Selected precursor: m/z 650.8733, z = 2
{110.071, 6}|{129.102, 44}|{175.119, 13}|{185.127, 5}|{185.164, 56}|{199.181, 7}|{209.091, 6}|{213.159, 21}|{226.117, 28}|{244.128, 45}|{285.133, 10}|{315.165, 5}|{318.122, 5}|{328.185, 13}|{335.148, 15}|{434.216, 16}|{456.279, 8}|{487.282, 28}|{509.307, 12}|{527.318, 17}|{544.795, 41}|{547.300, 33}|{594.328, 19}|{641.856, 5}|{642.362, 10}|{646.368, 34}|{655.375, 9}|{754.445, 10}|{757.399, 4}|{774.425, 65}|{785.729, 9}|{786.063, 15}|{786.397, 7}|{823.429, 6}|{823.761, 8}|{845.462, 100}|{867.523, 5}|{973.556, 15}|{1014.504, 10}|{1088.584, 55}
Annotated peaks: {"175.119": "y(1) +R", "335.148": "y(2) +C[Carbamidomethyl]", "434.216": "y(3) +V", "547.300": "y(4) +L", "646.368": "y(5) +V", "774.425": "y(6) +Q", "845.462": "y(7) +A", "973.556": "y(8) +K", "487.282": "y(8)++", "1088.584": "y(9) +D", "544.795": "y(9)++", "594.328": "y(10)++ +V", "213.159": "b(2) +LV", "328.185": "b(3) +D", "456.279": "b(4) +K", "527.318": "b(5) +A", "655.375": "b(6) +Q", "754.445": "b(7) +V", "867.523": "b(8) +L", "318.122": "y(2)-NH3", "757.399": "y(6)-NH3", "509.307": "b(5)-H2O", "185.164": "a(2)", "642.362": "precursor-NH3++", "244.128": "int(DK)", "315.165": "int(DKA)"}
Likeliest peptide: LVDKAQVLVC[Carbamidomethyl]R (very high)
PTMs: carbamidomethylation on C10 | Molecular formula: C56H101N17O16S | Theoretical neutral mass: 1299.7333 Da | Precursor error: -1.0 ppm | Cleavages seen: 10 of 10 | Protein: Exportin-6 (XPO6, Q96QU8) | Residues: 714-724 | Precursor neutral mass: 1299.732 Da | Residues whose order the peaks leave open: none

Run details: The sample analysed here came from Homo sapiens. Experimental condition: extract: whole proteome; method: triplex SILAC (light/medium/heavy), basic reversed-phase fractionation, Q Exactive; silac mix: light lenalidomide 1 uM, medium lenalidomide 10 uM, heavy DMSO; fraction: 12. Protein digestion was performed with trypsin. Precursors were fragmented using HCD.